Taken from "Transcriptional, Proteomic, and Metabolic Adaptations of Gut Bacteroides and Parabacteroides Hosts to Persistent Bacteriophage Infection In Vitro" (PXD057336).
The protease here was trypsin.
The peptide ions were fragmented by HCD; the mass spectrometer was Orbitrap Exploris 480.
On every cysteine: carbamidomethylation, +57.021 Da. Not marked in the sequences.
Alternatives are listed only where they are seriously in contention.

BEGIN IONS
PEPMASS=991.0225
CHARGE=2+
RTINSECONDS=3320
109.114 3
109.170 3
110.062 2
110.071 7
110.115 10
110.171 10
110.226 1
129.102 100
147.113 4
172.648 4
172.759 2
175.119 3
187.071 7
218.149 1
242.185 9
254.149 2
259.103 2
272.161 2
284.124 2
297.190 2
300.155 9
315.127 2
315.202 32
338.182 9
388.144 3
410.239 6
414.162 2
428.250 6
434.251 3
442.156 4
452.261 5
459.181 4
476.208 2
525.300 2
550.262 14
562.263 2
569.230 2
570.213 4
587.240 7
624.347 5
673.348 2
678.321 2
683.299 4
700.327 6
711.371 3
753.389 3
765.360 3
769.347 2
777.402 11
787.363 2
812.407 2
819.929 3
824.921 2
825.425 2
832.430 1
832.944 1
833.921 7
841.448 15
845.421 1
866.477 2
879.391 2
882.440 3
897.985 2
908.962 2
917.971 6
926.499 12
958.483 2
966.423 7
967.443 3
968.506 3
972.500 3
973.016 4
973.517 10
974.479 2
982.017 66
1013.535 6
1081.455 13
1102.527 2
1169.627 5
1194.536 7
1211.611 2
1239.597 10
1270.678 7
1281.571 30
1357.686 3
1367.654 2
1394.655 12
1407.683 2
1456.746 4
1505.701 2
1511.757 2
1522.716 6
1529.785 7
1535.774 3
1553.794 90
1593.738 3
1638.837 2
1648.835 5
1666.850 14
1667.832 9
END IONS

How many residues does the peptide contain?
Residues: 19.

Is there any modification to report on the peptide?
No reportable modification.

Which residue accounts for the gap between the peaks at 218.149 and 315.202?
A gap of 97.053 fits proline (P), residue mass 97.053.

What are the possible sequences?
* EGLKPGETGVFLETAHPAK	almost certain, 99%

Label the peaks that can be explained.
147.11 is y1; 218.15 is y2; 315.20 is y3; 452.26 is y4; 624.35 is y6; 753.39 is y7; 866.48 is y8; 1013.54 is y9; 1169.63 is y11; 1270.68 is y12; 1456.75 is y14; 1553.79 is y15; 777.40 is y15^2+; 841.45 is y16^2+; 897.99 is y17^2+; 926.50 is y18^2+; 187.07 is b2; 300.16 is b3; 428.25 is b4; 525.30 is b5; 711.37 is b7; 812.41 is b8; 968.51 is b10; 1357.69 is b13; 1529.79 is b15; 1666.85 is b16; 833.92 is b16^2+; 882.44 is b17^2+; 917.97 is b18^2+; 129.10 is y1-18; 297.19 is y3-18; 434.25 is y4-18; 1535.77 is y15-18; 832.94 is y16-17^2+; 410.24 is b4-18; 1511.76 is b15-18; 1648.84 is b16-18; 824.92 is b16-18^2+; 908.96 is b18-18^2+; 272.16 is a3; 1638.84 is a16; 982.02 is precursor-18^2+; 242.19 is int(LK); 284.12 is int(PGE); 110.07 is immonium H; 825.43 is b16-18^2+ isotope
Likely co-fragmented peptide: SGNEAQISIDSNSQPDYR [z=2] - 175.12 is y1; 259.10 is b3; 338.18 is y2; 388.14 is b4; 459.18 is b5; 550.26 is y4; 587.24 is b6; 678.32 is y5; 700.33 is b7; 879.39 is y7; 966.42 is y8; 1081.46 is y9; 1194.54 is y10; 1281.57 is y11; 1394.66 is y12; 1522.72 is y13